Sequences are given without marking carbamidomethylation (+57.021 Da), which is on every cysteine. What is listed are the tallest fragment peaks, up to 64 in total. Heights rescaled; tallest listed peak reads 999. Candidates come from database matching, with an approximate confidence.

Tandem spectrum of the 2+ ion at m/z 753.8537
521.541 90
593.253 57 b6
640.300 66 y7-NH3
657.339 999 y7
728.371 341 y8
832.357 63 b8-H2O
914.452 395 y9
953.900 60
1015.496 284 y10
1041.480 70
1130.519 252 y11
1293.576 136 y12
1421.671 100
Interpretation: GGVYDTWAPGGGDVR
Confidence: 90%
Mods: none | Formula: C66H95N19O22 | Calculated monoisotopic mass: 1505.6899 Da | Bonds covered: 6 of 14 | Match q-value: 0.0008 | Taxon: Arabidopsis thaliana | Observed mass: 1505.693 Da | Residues whose order the peaks leave open: G1-V3, P9-R15

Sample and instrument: The sample was sourced from Arabidopsis thaliana. Sample conditions: strain: Col-0; time: 2.5 weeks growth; medium: soil, 16 hour photoperiod. Digested with trypsin. Measurements were performed with Q Exactive as the instrument.